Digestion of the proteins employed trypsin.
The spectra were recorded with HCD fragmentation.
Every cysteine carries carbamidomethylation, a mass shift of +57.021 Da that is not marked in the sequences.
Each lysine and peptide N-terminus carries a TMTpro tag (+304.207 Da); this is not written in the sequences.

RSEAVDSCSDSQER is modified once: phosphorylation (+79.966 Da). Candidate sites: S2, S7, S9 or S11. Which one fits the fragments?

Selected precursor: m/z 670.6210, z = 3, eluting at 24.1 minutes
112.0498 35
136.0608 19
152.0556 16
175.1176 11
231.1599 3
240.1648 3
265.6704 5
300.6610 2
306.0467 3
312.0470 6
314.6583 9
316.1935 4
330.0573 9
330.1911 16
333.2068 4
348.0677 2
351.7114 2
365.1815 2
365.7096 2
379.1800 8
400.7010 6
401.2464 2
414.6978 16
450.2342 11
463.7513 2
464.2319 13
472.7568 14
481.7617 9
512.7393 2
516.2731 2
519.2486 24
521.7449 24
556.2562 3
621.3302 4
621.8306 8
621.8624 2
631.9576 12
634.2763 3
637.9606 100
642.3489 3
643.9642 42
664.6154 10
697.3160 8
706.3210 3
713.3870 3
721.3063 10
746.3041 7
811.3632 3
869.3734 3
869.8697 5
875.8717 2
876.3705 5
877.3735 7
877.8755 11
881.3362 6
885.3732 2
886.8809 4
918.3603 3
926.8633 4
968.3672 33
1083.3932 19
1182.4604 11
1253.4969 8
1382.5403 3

Ion(s) b6²⁺ at 521.7449, y8 at 968.3672 and y9 at 1083.3932: match for S2, no match for S7. Ion evidence (b6²⁺ at 521.7449, y8 at 968.3672 and y9 at 1083.3932) fits S2, not S9. Putting the modification on S2 matches y4 at 519.2486, b6²⁺ at 521.7449 and y8 at 968.3672; putting it on S11 does not. The position is S2, as in RS(ph)EAVDSCSDSQER.

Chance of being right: 99%
Assignments:
* 175.1176 = y1
* 519.2486 = y4
* 634.2763 = y5
* 721.3063 = y6
* 881.3362 = y7
* 968.3672 = y8
* 1083.3932 = y9
* 1182.4604 = y10
* 1253.4969 = y11
* 1382.5403 = y12
* 231.1599 = b1²⁺
* 314.6583 = b2²⁺
* 379.1800 = b3²⁺
* 414.6978 = b4²⁺
* 464.2319 = b5²⁺
* 521.7449 = b6²⁺
* 746.3041 = b10²⁺
* 265.6704 = b2-H3PO4²⁺
* 330.1911 = b3-H3PO4²⁺
* 811.3632 = b4-NH3
* 365.7096 = b4-H3PO4²⁺
* 472.7568 = b6-H3PO4²⁺
* 512.7393 = b6-H2O²⁺
* 516.2731 = b7-H3PO4²⁺
* 556.2562 = b7-H2O²⁺
* 697.3160 = b10-H3PO4²⁺
* 869.3734 = b13-H3PO4²⁺
* 637.9606 = prec-H3PO4³⁺
* 664.6154 = prec-H2O³⁺
* 869.8697 = b13-H3PO4²⁺ iso1